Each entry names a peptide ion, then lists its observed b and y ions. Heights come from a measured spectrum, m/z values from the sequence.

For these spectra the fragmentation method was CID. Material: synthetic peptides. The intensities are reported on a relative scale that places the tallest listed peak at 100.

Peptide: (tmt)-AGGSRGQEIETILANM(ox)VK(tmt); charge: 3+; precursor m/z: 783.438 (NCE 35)
<peaks>
376.276   29 = y1
475.344   21 = y2
486.757   14 = b8++
607.820   21 = b10++
622.380   14 = y3
658.383   36 = b5
715.405   57 = b6
736.422   29 = y4
753.426   7 = y11++
771.428   64 = b13++
807.460   100 = y5
863.968   36 = b15++
920.544   14 = y6
937.486   36 = b16++
987.020   14 = b17++
1024.554   7 = y17++
</peaks>

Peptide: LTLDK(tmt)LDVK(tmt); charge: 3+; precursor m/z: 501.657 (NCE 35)
<peaks>
215.139   12 = b2
328.223   2 = b3
352.231   3 = y4++
376.276   100 = y1
400.758   25 = b5++
443.250   32 = b4
457.300   52 = b6++
475.344   72 = y2
514.813   47 = b7++
530.860   22 = y5++
564.347   41 = b8++
588.374   57 = y6++
590.371   82 = y3
644.916   56 = y7++
695.440   6 = y8++
703.455   33 = y4
800.508   6 = b5
</peaks>

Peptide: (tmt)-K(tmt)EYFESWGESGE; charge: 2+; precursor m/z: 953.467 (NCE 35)
<peaks>
292.114   1 = y3
478.178   2 = y5
587.428   6 = b1
621.842   24 = b6++
664.257   5 = y6
714.882   16 = b7++
716.471   10 = b2
743.393   31 = b8++
751.289   4 = y7
807.914   100 = b9++
851.430   46 = b10++
879.534   27 = b3
880.332   13 = y8
1026.602   9 = b4
1027.400   4 = y9
1155.645   24 = b5
1190.464   1 = y10
1242.677   13 = b6
1428.756   4 = b7
1485.778   2 = b8
1614.820   2 = b9
</peaks>

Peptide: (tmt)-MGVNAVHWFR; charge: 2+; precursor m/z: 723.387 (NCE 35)
<peaks>
322.187   5 = y2
361.211   26 = b1
408.219   2 = y6++
418.232   22 = b2
469.758   81 = b7++
508.267   29 = y3
517.301   24 = b3
543.286   6 = y9++
562.797   36 = b8++
631.344   47 = b4
636.331   36 = b9++
645.326   68 = y4
702.381   100 = b5
744.394   23 = y5
801.449   100 = b6
815.431   21 = y6
929.474   39 = y7
938.508   54 = b7
1028.542   17 = y8
1085.564   74 = y9
1124.587   14 = b8
1271.656   29 = b9
</peaks>

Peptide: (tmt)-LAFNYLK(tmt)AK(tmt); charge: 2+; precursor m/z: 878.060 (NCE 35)
<peaks>
343.254   58 = b1
376.276   54 = y1
414.291   65 = b2
447.313   49 = y2
459.331   6 = y4++
540.863   9 = y5++
561.360   46 = b3
597.884   17 = y6++
654.908   44 = b7++
671.418   38 = y7++
675.403   71 = b4
690.426   33 = b8++
706.937   44 = y8++
804.571   100 = y3
838.466   72 = b5
917.655   66 = y4
951.550   51 = b6
1080.718   61 = y5
1194.761   85 = y6
1308.808   51 = b7
1341.829   73 = y7
1379.845   48 = b8
1412.867   91 = y8
</peaks>

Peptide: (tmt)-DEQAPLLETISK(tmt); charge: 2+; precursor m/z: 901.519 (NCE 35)
<peaks>
345.197   19 = b1
376.276   9 = y1
463.308   25 = y2
474.240   26 = b2
576.392   11 = y3
600.874   3 = y9++
602.298   60 = b3
673.335   63 = b4
677.440   30 = y4
770.388   5 = b5
806.482   24 = y5
883.472   23 = b6
919.566   14 = y6
996.556   18 = b7
1032.650   5 = y7
1125.599   22 = b8
1129.703   100 = y8
1200.740   23 = y9
1226.647   6 = b9
1328.799   10 = y10
1339.731   7 = b10
1426.763   4 = b11
1457.841   8 = y11
</peaks>

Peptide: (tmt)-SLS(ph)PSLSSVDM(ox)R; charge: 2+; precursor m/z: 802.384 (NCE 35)
<peaks>
317.202   5 = b1
322.154   30 = y2
412.203   2 = y7++
430.286   6 = b2
437.181   3 = y3
455.719   1 = y8++
536.250   2 = y4
597.285   5 = b3
623.282   6 = y5
644.286   2 = y11++
694.337   1 = b4
710.314   17 = y6
781.369   5 = b5
823.398   6 = y7
894.453   4 = b6
910.430   1 = y8
981.486   1 = b7
1007.483   100 = y9
1068.518   1 = b8
1167.586   3 = b9
1174.481   3 = y10
1282.613   37 = b10
1287.565   1 = y11
1429.648   2 = b11
</peaks>

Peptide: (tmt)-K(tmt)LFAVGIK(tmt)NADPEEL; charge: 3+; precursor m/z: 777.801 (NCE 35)
<peaks>
350.760   2 = b2++
424.294   6 = b3++
459.812   8 = b4++
487.240   12 = y4
509.347   8 = b5++
537.857   8 = b6++
587.428   6 = b1
594.399   9 = b7++
602.267   2 = y5
657.859   3 = y10++
700.512   5 = b2
830.050   5 = b9++
865.568   17 = b10++
918.618   2 = b4
923.082   100 = b11++
1017.686   3 = b5
1036.130   9 = b13++
1100.651   3 = b14++
1144.605   2 = y8
1314.710   2 = y10
</peaks>

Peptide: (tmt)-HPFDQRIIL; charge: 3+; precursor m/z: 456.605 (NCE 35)
<peaks>
132.102   1 = y1
184.118   2 = b1++
232.645   2 = b2++
245.186   7 = y2
306.179   8 = b3++
358.270   1 = y3
363.692   23 = b4++
367.229   100 = b1
379.232   13 = y6++
427.722   2 = b5++
501.293   82 = y8++
505.772   11 = b6++
514.371   3 = y4
562.314   34 = b7++
611.350   1 = b3
618.856   53 = b8++
642.430   19 = y5
726.377   4 = b4
757.457   38 = y6
904.525   5 = y7
1001.578   1 = y8
</peaks>

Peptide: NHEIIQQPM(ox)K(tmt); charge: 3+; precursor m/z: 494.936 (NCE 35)
<peaks>
252.109   3 = b2
262.159   2 = y2++
304.164   2 = b5++
310.686   100 = y3++
368.193   32 = b6++
374.715   13 = y4++
376.276   13 = y1
381.152   4 = b3
432.222   28 = b7++
438.744   10 = y5++
480.749   5 = b8++
523.311   5 = y2
554.266   3 = b9++
607.320   20 = b5
616.350   2 = y8++
620.364   62 = y3
735.378   14 = b6
748.422   3 = y4
863.437   34 = b7
</peaks>

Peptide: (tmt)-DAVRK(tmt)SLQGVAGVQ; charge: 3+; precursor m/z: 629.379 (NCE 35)
<peaks>
246.145   1 = y2
345.197   6 = b1
374.203   1 = y4
515.303   2 = b3
558.351   1 = b6++
608.367   2 = y10++
614.893   10 = b7++
671.404   2 = b4
678.922   4 = b8++
707.433   6 = b9++
735.951   1 = y12++
756.967   23 = b10++
771.436   21 = y8
792.485   17 = b11++
820.996   100 = b12++
858.468   2 = y9
870.530   26 = b13++
</peaks>

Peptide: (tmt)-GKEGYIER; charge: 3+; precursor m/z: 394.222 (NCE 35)
<peaks>
175.119   30 = y1
208.147   7 = b2++
209.126   5 = y3++
272.668   44 = b3++
287.192   21 = b1
290.658   7 = y4++
301.179   17 = b4++
304.162   84 = y2
319.169   1 = y5++
382.711   27 = b5++
383.690   3 = y6++
415.287   55 = b2
417.246   100 = y3
439.253   6 = b6++
447.738   3 = y7++
503.774   15 = b7++
544.329   16 = b3
580.309   30 = y4
601.351   7 = b4
637.330   55 = y5
764.414   3 = b5
766.373   4 = y6
</peaks>

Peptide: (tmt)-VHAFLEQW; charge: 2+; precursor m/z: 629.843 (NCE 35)
<peaks>
205.097   2 = y1
329.239   3 = b1
333.156   5 = y2
342.705   5 = b4++
399.247   8 = b5++
462.198   1 = y3
463.768   21 = b6++
466.298   4 = b2
527.798   100 = b7++
537.335   8 = b3
575.282   3 = y4
684.403   9 = b4
722.351   2 = y5
797.487   14 = b5
926.530   19 = b6
930.447   1 = y7
1054.588   2 = b7
</peaks>

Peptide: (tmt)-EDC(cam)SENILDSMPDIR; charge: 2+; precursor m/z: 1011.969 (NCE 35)
<peaks>
288.203   21 = y2
359.213   5 = b1
473.737   2 = y8++
474.240   26 = b2
500.283   6 = y4
587.300   2 = y10++
631.323   5 = y5
634.270   3 = b3
718.355   99 = y6
721.302   5 = b4
775.353   1 = y13++
833.382   10 = y7
850.345   17 = b5
946.466   14 = y8
964.388   19 = b6
1059.550   7 = y9
1077.472   20 = b7
1173.593   12 = y10
1190.556   19 = b8
1302.636   2 = y11
1305.583   100 = b9
1389.668   5 = y12
1392.615   8 = b10
1523.656   13 = b11
1549.698   15 = y13
1620.708   1 = b12
1664.725   6 = y14
1735.735   59 = b13
1848.819   5 = b14
</peaks>